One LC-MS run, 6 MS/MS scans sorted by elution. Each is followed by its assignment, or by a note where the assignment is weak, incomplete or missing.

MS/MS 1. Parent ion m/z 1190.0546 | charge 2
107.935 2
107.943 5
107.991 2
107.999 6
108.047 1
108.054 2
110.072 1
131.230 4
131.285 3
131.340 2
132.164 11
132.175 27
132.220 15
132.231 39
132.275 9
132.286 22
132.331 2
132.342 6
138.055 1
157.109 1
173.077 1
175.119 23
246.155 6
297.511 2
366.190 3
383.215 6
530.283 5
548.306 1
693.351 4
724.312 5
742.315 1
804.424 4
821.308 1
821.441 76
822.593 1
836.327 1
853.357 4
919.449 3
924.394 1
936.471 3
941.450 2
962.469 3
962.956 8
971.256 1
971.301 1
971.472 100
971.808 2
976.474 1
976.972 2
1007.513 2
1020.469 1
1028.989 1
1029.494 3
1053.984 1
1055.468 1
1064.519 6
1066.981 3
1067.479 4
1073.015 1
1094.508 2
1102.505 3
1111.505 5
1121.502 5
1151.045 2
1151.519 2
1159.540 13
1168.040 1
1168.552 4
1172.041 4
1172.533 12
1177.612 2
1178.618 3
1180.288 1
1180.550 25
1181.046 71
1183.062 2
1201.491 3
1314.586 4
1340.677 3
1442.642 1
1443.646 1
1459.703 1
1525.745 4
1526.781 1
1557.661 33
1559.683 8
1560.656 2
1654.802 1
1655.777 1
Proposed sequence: AYSDMREANYIGADKYFHAR at M+1
Chance of being right: 99%
Calculated mass: 2377.0910 Da
Fragment ions: 110.07 (H immonium); 157.11 (y1-H2O); 175.12 (y1); 246.16 (y2); 366.19 (y3-NH3); 383.22 (y3); 530.28 (y4); 693.35 (y5); 724.31 (b6); 804.42 (y6-NH3); 821.44 (y6); 836.33 (b7-NH3); 853.36 (b7); 919.45 (y7-NH3); 924.39 (b8); 936.47 (y7); 962.47 (y16-H2O 2+); 962.96 (y16-NH3 2+); 971.47 (y16 2+); 1007.51 (y8); 1020.47 (y17-NH3 2+); 1028.99 (y17 2+); 1029.49 (y17 2+ isotope); 1064.52 (y9); 1066.98 (b18 2+); 1067.48 (b18 2+ isotope); 1102.51 (b19 2+); 1177.61 (y10); 1178.62 (y10 isotope); 1180.55 (precursor-H2O 2+); 1181.05 (precursor-NH3 2+); 1201.49 (b10); 1314.59 (b11); 1340.68 (y11); 1442.64 (b13); 1443.65 (b13 isotope); 1525.75 (y13); 1557.66 (b14); 1654.80 (y14)

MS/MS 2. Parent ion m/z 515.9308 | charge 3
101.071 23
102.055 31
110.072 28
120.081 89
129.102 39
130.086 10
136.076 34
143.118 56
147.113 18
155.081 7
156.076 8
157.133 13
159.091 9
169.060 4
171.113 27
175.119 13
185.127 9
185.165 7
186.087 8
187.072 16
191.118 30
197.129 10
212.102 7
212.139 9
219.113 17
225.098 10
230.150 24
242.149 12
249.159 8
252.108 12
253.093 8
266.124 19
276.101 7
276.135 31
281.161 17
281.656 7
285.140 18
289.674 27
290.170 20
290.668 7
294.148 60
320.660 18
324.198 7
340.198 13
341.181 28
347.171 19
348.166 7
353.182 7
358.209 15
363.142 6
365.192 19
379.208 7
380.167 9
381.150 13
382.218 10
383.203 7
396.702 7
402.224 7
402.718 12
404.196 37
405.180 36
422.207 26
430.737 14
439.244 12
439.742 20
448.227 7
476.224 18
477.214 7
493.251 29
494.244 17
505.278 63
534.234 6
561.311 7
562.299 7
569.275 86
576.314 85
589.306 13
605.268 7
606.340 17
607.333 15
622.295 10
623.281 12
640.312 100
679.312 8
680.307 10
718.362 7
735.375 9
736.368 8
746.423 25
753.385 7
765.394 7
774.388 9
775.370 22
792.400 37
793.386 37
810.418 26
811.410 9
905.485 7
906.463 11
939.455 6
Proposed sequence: LNHQLEGLAFQM(ox)K at M+1
Chance of being right: 90%
Calculated mass: 1543.7817 Da | Species: Felis catus
Fragment ions: 101.07 (Q immonium); 102.06 (E immonium); 110.07 (H immonium); 120.08 (F immonium); 129.10 (y1-H2O); 130.09 (y1-NH3); 143.12 (internal GL-CO); 147.11 (y1); 157.13 (internal LA-CO); 169.06 (internal EG-H2O); 171.11 (internal GL); 185.13 (internal LA); 187.07 (internal EG); 191.12 (internal AF-CO); 219.11 (internal AF); 230.15 (y2-CH4SO); 242.15 (internal QL); 252.11 (internal NH); 266.12 (internal HQ); 276.10 (internal QM(ox)); 276.14 (internal FQ); 285.14 (y4 2+); 294.15 (y2); 320.66 (y5 2+); 347.17 (internal AFQ); 348.17 (b3-NH3); 358.21 (y3-CH4SO); 365.19 (b3); 379.21 (internal HQL); 380.17 (internal NHQ); 396.70 (b7 2+); 404.20 (y3-H2O); 405.18 (y3-NH3); 422.21 (y3); 476.22 (b4-NH3); 493.25 (b4); 505.28 (y4-CH4SO); 562.30 (b10 2+); 569.28 (y4); 576.31 (y5-CH4SO); 589.31 (b5-NH3); 606.34 (b5); 623.28 (y5-NH3); 640.31 (y5); 735.38 (b6); 736.37 (y6-NH3); 746.42 (y7-CH4SO); 774.39 (b7-H2O); 775.37 (b7-NH3); 792.40 (b7); 793.39 (y7-NH3); 810.42 (y7); 905.49 (b8); 939.46 (y8)

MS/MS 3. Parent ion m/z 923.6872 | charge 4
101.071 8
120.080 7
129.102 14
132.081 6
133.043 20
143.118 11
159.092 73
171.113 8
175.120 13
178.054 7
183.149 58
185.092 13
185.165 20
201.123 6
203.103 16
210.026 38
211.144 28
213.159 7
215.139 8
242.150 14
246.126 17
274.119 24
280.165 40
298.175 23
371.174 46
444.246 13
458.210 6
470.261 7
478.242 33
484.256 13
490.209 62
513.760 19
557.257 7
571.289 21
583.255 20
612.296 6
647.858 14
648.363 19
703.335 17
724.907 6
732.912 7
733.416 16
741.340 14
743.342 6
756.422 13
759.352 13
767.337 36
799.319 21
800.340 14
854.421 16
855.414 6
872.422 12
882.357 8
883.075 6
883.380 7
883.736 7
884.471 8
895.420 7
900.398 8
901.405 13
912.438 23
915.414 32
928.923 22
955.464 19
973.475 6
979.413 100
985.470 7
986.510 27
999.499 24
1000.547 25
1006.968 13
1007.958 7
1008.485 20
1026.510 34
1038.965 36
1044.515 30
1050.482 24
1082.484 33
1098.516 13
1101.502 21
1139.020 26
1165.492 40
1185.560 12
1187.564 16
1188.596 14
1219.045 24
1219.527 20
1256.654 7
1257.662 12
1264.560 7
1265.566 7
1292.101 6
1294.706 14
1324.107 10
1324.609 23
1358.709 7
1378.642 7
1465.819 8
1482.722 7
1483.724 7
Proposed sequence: TTIQGEEITAPIC(cam)ISPTGFHC(cam)LVWPDGEM(ox)STAR at M+1
Chance of being right: 99%
Calculated mass: 3689.7164 Da | Species: Felis catus
Fragment ions: 101.07 (Q immonium); 120.08 (F immonium); 133.04 (C(cam) immonium); 159.09 (W immonium); 175.12 (y1); 183.15 (internal PI-CO); 185.09 (b2-H2O); 185.17 (internal LV-CO); 201.12 (internal IS); 203.10 (b2); 211.14 (internal PI); 213.16 (internal LV); 215.14 (internal TI); 242.15 (internal IQ); 246.13 (internal IC(cam)-CO); 274.12 (internal IC(cam)); 298.18 (b3-H2O); 371.17 (internal PIC(cam)); 444.25 (b4); 458.21 (y9-CH4SO 2+); 484.26 (internal PIC(cam)I); 490.21 (y9 2+); 571.29 (internal PIC(cam)IS); 583.26 (y10 2+); 612.30 (b6-H2O); 703.34 (y7-CH4SO); 741.34 (b7-H2O); 759.35 (b7); 767.34 (y7); 854.42 (b8-H2O); 855.41 (b8-NH3); 872.42 (b8); 882.36 (y8); 883.08 (y23 3+); 915.41 (y9-CH4SO); 955.46 (b9-H2O); 973.48 (b9); 979.41 (y9); 1006.97 (y18-CH4SO 2+); 1026.51 (b10-H2O); 1038.97 (y18 2+); 1044.52 (b10); 1050.48 (y19-CH4SO 2+); 1082.48 (y19 2+); 1139.02 (y20 2+); 1165.49 (y10); 1219.05 (y21 2+); 1264.56 (y11); 1265.57 (y11 isotope); 1292.10 (y23-CH4SO 2+); 1324.11 (y23 2+); 1324.61 (y23 2+ isotope)

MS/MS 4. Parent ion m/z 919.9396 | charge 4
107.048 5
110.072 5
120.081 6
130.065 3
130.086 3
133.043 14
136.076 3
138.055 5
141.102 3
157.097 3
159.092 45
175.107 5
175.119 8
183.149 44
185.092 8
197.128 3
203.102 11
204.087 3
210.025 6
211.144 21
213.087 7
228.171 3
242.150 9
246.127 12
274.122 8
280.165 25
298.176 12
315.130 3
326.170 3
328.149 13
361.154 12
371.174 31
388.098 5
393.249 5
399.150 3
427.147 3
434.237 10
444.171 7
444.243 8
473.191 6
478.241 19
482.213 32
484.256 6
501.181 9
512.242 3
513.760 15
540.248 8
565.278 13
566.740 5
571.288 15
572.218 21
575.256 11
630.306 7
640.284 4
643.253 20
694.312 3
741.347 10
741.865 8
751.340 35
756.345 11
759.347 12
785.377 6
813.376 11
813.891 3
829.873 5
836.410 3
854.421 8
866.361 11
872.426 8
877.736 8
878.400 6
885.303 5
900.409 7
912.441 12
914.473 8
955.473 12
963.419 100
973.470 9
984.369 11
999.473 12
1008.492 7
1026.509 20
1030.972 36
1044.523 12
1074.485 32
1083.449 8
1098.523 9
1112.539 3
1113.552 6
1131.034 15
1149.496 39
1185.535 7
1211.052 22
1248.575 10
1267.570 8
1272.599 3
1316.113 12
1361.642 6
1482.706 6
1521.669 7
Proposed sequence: TTIQGEEITAPIC(cam)ISPTGFHC(cam)LVWPDGEMSTAR at M+2
Chance of being right: 99%
Calculated mass: 3673.7215 Da | Species: Felis catus
Fragment ions: 110.07 (H immonium); 120.08 (F immonium); 133.04 (C(cam) immonium); 159.09 (W immonium); 175.11 (a2); 175.12 (y1); 183.15 (internal PI-CO); 185.09 (b2-H2O); 203.10 (b2); 211.14 (internal PI); 213.09 (internal PD); 242.15 (internal IQ); 246.13 (internal IC(cam)-CO); 274.12 (internal IC(cam)); 298.18 (b3-H2O); 315.13 (internal QGE); 361.15 (internal C(cam)IS); 371.17 (internal PIC(cam)); 399.15 (internal PDGE); 434.24 (y4); 444.17 (internal QGEE); 444.24 (b4); 482.21 (y9 2+); 484.26 (internal PIC(cam)I); 565.28 (y5); 566.74 (y10-NH3 2+); 571.29 (internal PIC(cam)IS); 575.26 (y10 2+); 630.31 (b6); 694.31 (y6); 741.35 (b7-H2O); 751.34 (y7); 759.35 (b7); 829.87 (y14 2+); 854.42 (b8-H2O); 866.36 (y8); 872.43 (b8); 877.74 (y23 3+); 955.47 (b9-H2O); 963.42 (y9); 973.47 (b9); 1026.51 (b10-H2O); 1030.97 (y18 2+); 1044.52 (b10); 1074.49 (y19 2+); 1131.03 (y20 2+); 1149.50 (y10); 1211.05 (y21 2+); 1248.58 (y11); 1267.57 (y22 2+); 1316.11 (y23 2+); 1361.64 (y12); 1482.71 (b27-NH3 2+); 1521.67 (y13)

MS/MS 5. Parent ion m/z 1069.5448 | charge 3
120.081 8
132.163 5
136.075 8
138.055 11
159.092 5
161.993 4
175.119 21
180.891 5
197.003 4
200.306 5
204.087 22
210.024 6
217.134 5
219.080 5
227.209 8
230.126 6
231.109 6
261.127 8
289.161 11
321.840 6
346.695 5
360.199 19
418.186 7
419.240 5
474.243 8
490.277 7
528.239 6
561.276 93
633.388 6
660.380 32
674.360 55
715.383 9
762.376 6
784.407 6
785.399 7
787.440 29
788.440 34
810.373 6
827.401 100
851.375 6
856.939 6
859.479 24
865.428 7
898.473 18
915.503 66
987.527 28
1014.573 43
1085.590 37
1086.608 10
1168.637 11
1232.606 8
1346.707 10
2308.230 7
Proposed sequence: RYVAGIQAQGGTNINDAMLM(ox)AVQLLSNANR at M+1
Chance of being right: 55%
Alternatives: RYVAGIQAQGGTNINDAM(ox)LMAVQLLSNANR at M+1 (confidence 45%)
The peaks do not settle the modification site.
Species: Felis catus
Fragment ions, taking the likeliest candidate: 136.08 (Y immonium); 175.12 (y1); 219.08 (internal M(ox)A); 261.13 (internal LM(ox)); 289.16 (y2); 360.20 (y3); 419.24 (b3); 474.24 (y4); 490.28 (b4); 561.28 (y5); 660.38 (b6); 674.36 (y6); 715.38 (b14 2+); 787.44 (y7); 788.44 (b7); 859.48 (b8); 865.43 (b17 2+); 898.47 (y8-NH3); 915.50 (y8); 987.53 (b9); 1014.57 (y9); 1085.59 (y10); 1168.64 (y11-CH4SO)

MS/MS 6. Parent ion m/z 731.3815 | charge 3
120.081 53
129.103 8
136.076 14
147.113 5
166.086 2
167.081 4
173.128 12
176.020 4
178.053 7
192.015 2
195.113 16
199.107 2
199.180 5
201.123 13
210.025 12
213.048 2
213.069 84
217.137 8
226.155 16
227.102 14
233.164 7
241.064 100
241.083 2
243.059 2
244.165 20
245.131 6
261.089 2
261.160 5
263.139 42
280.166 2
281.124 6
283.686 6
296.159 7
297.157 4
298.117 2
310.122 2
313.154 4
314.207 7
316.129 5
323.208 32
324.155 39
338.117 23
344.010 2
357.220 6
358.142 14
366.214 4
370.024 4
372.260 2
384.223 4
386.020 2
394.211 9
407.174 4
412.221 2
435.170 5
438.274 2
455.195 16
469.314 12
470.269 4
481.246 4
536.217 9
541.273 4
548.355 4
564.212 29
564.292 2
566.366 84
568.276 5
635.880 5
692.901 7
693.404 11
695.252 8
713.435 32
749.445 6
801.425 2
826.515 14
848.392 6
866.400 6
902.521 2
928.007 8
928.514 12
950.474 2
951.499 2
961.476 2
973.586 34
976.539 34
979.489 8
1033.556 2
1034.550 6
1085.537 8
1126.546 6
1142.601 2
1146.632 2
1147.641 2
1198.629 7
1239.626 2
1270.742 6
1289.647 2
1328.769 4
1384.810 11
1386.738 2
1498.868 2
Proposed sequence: C(pyrocam)PPPEMLGGPSIFIFPPKPK
Chance of being right: 75%
Fragment ions: 120.08 (F immonium); 129.10 (y1-H2O); 147.11 (y1); 173.13 (internal SI-CO); 195.11 (internal PP); 199.11 (internal PE-CO); 201.12 (internal SI); 213.07 (a2); 217.14 (internal ML-CO); 226.16 (y2-H2O); 227.10 (internal PE); 233.16 (internal IF-CO); 241.06 (b2); 244.17 (y2); 245.13 (internal ML); 261.09 (internal EM); 261.16 (internal IF); 283.69 (y5 2+); 310.12 (a3); 323.21 (internal PPK); 324.16 (internal PPE); 338.12 (b3); 357.22 (y6 2+); 358.14 (internal PEM); 372.26 (y3); 407.17 (a4); 435.17 (b4); 455.20 (internal PPEM); 469.31 (y4); 536.22 (a5); 564.21 (b5); 566.37 (y5); 568.28 (internal PPEML); 635.88 (y11 2+); 692.90 (y13 2+); 693.40 (y13 2+ isotope); 695.25 (b6); 713.44 (y6); 749.45 (y14 2+); 826.52 (y7); 928.01 (y17 2+); 928.51 (y17 2+ isotope); 973.59 (y8); 976.54 (y18 2+); 1384.81 (y13)

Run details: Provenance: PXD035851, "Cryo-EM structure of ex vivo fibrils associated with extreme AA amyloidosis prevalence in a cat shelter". Sample source (organism): Felis catus. Recorded for this sample: strain: domestic short hair; material: kidney; health: AA amyloidosis with renal failure; setting: animal shelter. The digest was prepared with trypsin. The mass spectrometer used was Q Exactive, with HCD as the fragmentation method.